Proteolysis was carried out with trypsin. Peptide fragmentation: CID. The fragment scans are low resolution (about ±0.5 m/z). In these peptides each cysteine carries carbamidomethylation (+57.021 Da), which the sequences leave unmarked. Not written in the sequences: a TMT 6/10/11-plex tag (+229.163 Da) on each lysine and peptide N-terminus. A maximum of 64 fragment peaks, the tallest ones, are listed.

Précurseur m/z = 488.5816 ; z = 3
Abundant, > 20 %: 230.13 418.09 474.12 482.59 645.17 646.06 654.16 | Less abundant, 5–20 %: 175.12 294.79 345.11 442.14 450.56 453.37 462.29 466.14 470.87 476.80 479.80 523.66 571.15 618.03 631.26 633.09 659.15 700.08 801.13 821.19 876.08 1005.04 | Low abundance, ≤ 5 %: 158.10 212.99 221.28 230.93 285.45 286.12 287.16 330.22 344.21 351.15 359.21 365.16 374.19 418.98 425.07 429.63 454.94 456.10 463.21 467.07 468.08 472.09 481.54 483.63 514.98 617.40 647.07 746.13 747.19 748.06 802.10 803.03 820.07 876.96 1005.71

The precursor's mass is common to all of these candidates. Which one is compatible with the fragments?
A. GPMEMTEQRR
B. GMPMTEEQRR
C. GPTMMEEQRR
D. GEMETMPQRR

Candidate B.

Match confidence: confident, 99%
Marked peaks:
| m/z | ion |
|---|---|
| 175.12 | y1+ |
| 230.13 | y3++ |
| 294.79 | y4++ |
| 359.21 | y5++ |
| 418.09 | b2+ |
| 418.98 | b2+ isotope |
| 466.14 | y7-H2O++ |
| 482.59 | parent-H2O+++ |
| 523.66 | y8++ |
| 571.15 | y4-NH3+ |
| 645.17 | b9++ |
| 876.08 | b6+ |
| 876.96 | b6+ isotope |